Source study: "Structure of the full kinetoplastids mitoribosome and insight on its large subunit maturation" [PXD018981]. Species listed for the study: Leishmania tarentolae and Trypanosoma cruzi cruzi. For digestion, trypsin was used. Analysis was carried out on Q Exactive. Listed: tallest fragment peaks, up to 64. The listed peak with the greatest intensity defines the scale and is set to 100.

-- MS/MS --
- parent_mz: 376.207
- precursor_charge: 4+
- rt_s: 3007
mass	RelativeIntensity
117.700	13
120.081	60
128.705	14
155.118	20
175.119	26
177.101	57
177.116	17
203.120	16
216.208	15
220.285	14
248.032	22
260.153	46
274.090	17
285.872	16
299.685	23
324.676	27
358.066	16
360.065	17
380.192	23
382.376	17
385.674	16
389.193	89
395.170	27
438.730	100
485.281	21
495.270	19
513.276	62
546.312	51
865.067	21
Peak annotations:
- y7(2+), 438.730
- y6(2+), 389.193
- b4, 513.276
- y4(2+), 260.153
- y5(2+), 324.676
- y1, 175.119
- y6-18(2+), 380.192
- a4, 485.281
- y8(2+), 495.270
Sequences that fit:
1. LRNELVEESRTR | 0.99
Modified residues: none; Molecular formula: C61H108N22O22; Calculated mass: 1500.8009 Da; Share of listed intensity explained: 47%; Bonds covered: 6 of 11; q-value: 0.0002; Observed mass: 1500.799 Da